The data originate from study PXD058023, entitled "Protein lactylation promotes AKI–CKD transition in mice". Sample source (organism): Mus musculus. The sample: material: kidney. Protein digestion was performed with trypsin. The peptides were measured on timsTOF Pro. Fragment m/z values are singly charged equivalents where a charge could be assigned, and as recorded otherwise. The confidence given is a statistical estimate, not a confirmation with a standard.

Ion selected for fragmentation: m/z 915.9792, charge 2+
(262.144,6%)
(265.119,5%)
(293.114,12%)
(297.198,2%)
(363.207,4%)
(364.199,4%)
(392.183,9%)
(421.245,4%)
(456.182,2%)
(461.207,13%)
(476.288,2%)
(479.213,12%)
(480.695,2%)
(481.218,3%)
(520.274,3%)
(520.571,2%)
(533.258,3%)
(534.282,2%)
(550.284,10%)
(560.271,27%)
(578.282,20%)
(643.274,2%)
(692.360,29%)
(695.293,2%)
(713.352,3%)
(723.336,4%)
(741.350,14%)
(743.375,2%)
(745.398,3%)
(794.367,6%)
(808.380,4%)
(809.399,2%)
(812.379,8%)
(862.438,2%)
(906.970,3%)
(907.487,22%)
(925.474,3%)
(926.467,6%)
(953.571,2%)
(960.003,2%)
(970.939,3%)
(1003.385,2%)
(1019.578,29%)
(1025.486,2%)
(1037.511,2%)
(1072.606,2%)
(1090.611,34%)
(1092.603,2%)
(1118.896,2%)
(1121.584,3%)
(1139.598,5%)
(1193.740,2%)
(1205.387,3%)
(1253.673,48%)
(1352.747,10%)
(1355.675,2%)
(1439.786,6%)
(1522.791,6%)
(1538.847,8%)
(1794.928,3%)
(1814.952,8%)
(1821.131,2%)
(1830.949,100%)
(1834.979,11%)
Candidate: YEVSVYALK[hydroxyisobutyryl]DTLTSR
ID confidence: high
Modifications: hydroxyisobutyrylation on K9 | Theoretical neutral mass: 1829.9411 Da | Precursor mass error: +1.5 ppm | Share of listed intensity explained: 76% | Backbone bonds with an ion: 9 of 14 | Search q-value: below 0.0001 | Source protein: Fibronectin (Fn1, P11276) | Residues: 1878-1892 | Observed mass: 1829.944 Da
Assignments: 476.288 is y4, 692.360 is y6, 1019.578 is y8, 1090.611 is y9, 1253.673 is y10, 1352.747 is y11, 1439.786 is y12, 1538.847 is y13, 293.114 is b2, 392.183 is b3, 479.213 is b4, 578.282 is b5, 741.350 is b6, 812.379 is b7, 925.474 is b8, 1139.598 is b9, 1355.675 is b11, 1072.606 is y9-18, 461.207 is b4-18, 560.271 is b5-18, 723.336 is b6-18, 794.367 is b7-18, 1121.584 is b9-18, 265.119 is a2, 550.284 is a5, 713.352 is a6, 906.970 is precursor-18(2+), 1830.949 is precursor